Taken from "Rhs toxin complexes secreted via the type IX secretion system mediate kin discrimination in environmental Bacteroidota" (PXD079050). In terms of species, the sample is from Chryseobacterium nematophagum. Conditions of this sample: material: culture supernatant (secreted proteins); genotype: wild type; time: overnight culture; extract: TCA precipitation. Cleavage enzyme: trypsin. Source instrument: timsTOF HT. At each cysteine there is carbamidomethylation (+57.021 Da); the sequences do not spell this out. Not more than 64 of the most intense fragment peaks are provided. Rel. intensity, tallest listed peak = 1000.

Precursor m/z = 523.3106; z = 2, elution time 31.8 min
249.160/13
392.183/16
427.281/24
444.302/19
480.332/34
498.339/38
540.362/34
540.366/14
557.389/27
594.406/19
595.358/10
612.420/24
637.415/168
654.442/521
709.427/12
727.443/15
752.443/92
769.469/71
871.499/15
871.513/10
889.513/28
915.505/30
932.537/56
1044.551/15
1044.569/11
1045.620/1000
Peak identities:
mz,ion
444.302,y3
557.389,y4
654.442,y5
769.469,y6
932.537,y7
392.183,b3
871.499,b7
427.281,y3-NH3
540.362,y4-NH3
637.415,y5-NH3
752.443,y6-NH3
915.505,y7-NH3
249.160,a2
1045.620,prec
480.332,int. PLLR
Top candidate: LYDPLLRR (50%) or LYDPILRR (50%)
Precursor neutral mass: 1044.607 Da